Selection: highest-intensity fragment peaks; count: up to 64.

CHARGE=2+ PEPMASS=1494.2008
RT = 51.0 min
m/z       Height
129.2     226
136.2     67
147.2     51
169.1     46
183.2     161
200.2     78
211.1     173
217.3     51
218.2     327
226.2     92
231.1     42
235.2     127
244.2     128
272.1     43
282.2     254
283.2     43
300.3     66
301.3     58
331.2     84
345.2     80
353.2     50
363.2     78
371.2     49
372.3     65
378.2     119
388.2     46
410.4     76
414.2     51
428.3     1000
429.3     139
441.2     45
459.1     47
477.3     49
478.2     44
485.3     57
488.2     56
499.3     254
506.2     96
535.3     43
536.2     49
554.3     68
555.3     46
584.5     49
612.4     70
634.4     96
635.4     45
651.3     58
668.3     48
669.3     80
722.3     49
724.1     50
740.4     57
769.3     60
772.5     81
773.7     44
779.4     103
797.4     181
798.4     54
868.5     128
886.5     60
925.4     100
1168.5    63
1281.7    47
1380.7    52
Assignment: GAN[Deamidated]FDKYAGQDIVSNASC[Carbamidomethyl]TTNC[Carbamidomethyl]LAPLAK (confidence 90%)
Elemental formula: C126H199N35O45S2
Error: +2.3 ppm
Protein: Glyceraldehyde-3-phosphate dehydrogenase A (gapA, P0A9B4)
Taxon: Escherichia coli
Order taken from the database: G1-N3, F4-D5, Q10-D11, S14-T20
Marked peaks:
  428.3 y4
  218.2 y2
  499.3 y5
  129.2 b2 or y1-H2O
  797.4 b7
  429.3 y4 13C
  868.5 b8
  244.2 b3
  779.4 b7-H2O
  925.4 b9
  506.2 b5
  634.4 b6
  226.2 b3-H2O
  331.2 y3
  772.5 y7
  200.2 y2-H2O
  363.2 a4
  410.4 y4-H2O
  612.4 y6
  136.2 immonium Y
  1168.5 b11
  886.5 y8
  769.3 a7
  488.2 b5-H2O
  798.4 b7 13C
  1380.7 b13
  147.2 y1
  1281.7 b12
  635.4 b6 13C
  773.7 y7 13C

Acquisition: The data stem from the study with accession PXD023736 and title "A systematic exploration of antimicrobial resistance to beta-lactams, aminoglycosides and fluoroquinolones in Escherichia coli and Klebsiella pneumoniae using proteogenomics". Species sampled: Escherichia coli. Clinical Escherichia coli and Klebsiella pneumoniae isolates were profiled by whole genome sequencing, broth microdilution susceptibility testing and shotgun proteomics to see which antimicrobial resistance proteins can be detected by LC-MS/MS and explain resistance to beta-lactams, aminoglycosides and fluoroquinolones. Protein abundances, including porins, were compared between resistant and susceptible isolates. Enzyme: trypsin. Fragmentation was carried out by HCD, with Orbitrap Fusion Lumos as the instrument. Low-resolution MS/MS; allow 0.5 m/z on fragment masses.